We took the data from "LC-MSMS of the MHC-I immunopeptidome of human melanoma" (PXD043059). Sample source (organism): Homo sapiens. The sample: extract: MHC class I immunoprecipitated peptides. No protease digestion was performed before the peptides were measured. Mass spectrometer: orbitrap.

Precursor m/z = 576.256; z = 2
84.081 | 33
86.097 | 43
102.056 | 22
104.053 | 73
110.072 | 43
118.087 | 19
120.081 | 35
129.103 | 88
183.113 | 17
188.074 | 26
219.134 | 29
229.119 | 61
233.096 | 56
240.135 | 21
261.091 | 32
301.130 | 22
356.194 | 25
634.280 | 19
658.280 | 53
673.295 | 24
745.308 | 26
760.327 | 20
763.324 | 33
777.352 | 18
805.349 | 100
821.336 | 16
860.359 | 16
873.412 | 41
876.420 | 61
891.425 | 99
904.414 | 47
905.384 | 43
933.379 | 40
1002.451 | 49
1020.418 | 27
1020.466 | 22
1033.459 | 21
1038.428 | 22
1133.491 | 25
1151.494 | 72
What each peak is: 219.134 -> y2 +SL; 356.194 -> y3 +H; 634.280 -> y5 +DY; 763.324 -> y6 +E; 891.425 -> y7 +K; 1020.466 -> y8 +E; 261.091 -> b2 +ME; 933.379 -> b7; 1020.418 -> b8 +S; 745.308 -> y6-H2O; 873.412 -> y7-H2O; 1002.451 -> y8-H2O; 233.096 -> a2; 905.384 -> a7; 301.130 -> internal YH; 84.081 -> imm K-NH3; 86.097 -> imm L/I; 102.056 -> imm E; 104.053 -> imm M; 110.072 -> imm H
Suggested sequence: MEKEDYHSL - 99%
Formula: C49H74N12O18S | Theoretical neutral mass: 1150.4965 Da | Bonds covered: 7 of 8 | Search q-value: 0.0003 | Protein match: Tyrosinase (TYR, P14679) | Residues: 516-524 | Species: Homo sapiens